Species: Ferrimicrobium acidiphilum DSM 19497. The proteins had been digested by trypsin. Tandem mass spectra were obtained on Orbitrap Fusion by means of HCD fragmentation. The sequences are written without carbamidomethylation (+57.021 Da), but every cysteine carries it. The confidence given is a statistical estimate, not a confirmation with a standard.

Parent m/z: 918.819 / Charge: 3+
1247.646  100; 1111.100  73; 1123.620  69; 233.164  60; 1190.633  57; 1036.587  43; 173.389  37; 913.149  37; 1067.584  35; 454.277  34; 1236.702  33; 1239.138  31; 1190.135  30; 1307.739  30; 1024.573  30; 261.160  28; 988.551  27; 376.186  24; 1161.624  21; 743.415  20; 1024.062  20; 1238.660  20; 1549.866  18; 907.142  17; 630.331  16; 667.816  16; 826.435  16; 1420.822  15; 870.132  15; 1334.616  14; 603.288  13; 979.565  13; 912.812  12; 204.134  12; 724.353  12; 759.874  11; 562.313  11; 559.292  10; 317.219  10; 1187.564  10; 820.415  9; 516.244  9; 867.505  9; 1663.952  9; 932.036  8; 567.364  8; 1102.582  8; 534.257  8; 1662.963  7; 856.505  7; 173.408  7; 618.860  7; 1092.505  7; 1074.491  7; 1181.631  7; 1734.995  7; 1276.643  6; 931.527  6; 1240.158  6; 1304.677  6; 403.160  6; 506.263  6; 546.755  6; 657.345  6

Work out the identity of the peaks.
[(204.134, "y2 +GK"), (317.219, "y3 +L"), (454.277, "y4 +H"), (567.364, "y5 +I"), (979.565, "y9"), (1036.587, "y10 +G"), (1123.620, "y11 +S"), (562.313, "y11++"), (1236.702, "y12 +L"), (618.860, "y12++"), (1307.739, "y13 +A"), (1420.822, "y14 +L"), (1549.866, "y15 +E"), (1662.963, "y16 +I"), (867.505, "y17++ +A"), (931.527, "y18++ +Q"), (988.551, "y19++ +N"), (1024.062, "y20++ +A"), (1067.584, "y21++ +S"), (1111.100, "y22++ +S"), (1161.624, "y23++ +T"), (1190.135, "y24++ +G"), (1247.646, "y25++ +D"), (261.160, "b2 +FL"), (376.186, "b3 +D"), (534.257, "b5 +GT"), (1092.505, "b11"), (1334.616, "b13 +IE"), (1304.677, "b26++"), (1102.582, "y22-NH3++"), (1181.631, "y24-NH3++"), (1238.660, "y25-H2O++"), (1239.138, "y25-NH3++"), (516.244, "b5-H2O"), (1074.491, "b11-H2O"), (1187.564, "b12-H2O"), (233.164, "a2"), (506.263, "a5"), (912.812, "parent-H2O+++"), (913.149, "parent-NH3+++"), (932.036, "y18++ 13C"), (1024.573, "y20++ 13C"), (1190.633, "y24++ 13C")]

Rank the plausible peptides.
FLDGTSSANQAIELALSGGQNLIHLGK, firm

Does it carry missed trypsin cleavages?
Missed sites: 0.

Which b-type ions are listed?
b2, b3, b5, b11, b13 and b26.